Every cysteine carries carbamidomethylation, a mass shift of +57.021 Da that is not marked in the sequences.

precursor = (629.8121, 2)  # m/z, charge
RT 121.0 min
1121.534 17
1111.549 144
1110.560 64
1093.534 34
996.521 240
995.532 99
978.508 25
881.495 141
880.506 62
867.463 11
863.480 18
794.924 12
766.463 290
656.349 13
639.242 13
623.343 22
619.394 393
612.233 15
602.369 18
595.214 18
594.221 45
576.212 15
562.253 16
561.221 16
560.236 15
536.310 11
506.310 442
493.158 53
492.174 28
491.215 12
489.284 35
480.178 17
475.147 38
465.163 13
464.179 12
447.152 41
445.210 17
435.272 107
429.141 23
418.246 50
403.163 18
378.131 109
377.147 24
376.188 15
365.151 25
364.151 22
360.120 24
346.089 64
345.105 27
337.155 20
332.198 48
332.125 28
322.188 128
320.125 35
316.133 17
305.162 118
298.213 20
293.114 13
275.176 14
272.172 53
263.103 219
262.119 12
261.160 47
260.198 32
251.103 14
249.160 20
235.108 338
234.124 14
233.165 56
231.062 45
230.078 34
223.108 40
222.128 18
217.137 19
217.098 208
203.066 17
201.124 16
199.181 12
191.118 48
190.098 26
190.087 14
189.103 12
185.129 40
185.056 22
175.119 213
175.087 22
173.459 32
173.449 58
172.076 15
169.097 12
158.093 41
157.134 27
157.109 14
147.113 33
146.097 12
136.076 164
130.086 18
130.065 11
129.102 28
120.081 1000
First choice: FDDNFIALFR picked at isotope +1
Confidence: 75%
Next best: FDDN[Deamidated]FIALFR, 15%
Deamidation and a 13C precursor both add about 1 Da.
Protein: D-galactose/methyl-galactoside binding periplasmic protein MglB (mglB, D5RD12) | Organism: Fusobacterium nucleatum | Observed mass: 1257.610 Da (M+1 peak)
Ion assignments, assuming the first:
175.119,y1+ +R
322.188,y2+ +F
435.272,y3+ +L
506.310,y4+ +A
619.394,y5+ +I
766.463,y6+ +F
880.506,y7+ +N
995.532,y8+ +D
1110.560,y9+ +D
263.103,b2+ +FD
378.131,b3+ +D
492.174,b4+ +N
639.242,b5+ +F
157.109,y1-H2O+
158.093,y1-NH3+
305.162,y2-NH3+
418.246,y3-NH3+
489.284,y4-NH3+
602.369,y5-NH3+
863.480,y7-NH3+
978.508,y8-NH3+
1093.534,y9-NH3+
360.120,b3-H2O+
475.147,b4-NH3+
235.108,a2+
464.179,a4+
157.134,int IA-CO
185.129,int IA
203.066,int DD-CO
230.078,int DN
231.062,int DD
233.165,int FI-CO
234.124,int NF-CO
261.160,int FI
262.119,int NF
298.213,int IAL
332.198,int FIA
345.105,int DDN
377.147,int DNF
120.081,imm(F)

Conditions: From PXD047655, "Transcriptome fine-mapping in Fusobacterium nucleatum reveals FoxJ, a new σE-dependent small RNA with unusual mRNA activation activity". The material is from Fusobacterium nucleatum subsp. nucleatum ATCC 23726. Experimental condition: strain: ATCC 23726; material: cells; genome: NZ_CP028109.1. The protease here was trypsin. The peptide ions were fragmented by HCD; the mass spectrometer was Orbitrap Fusion.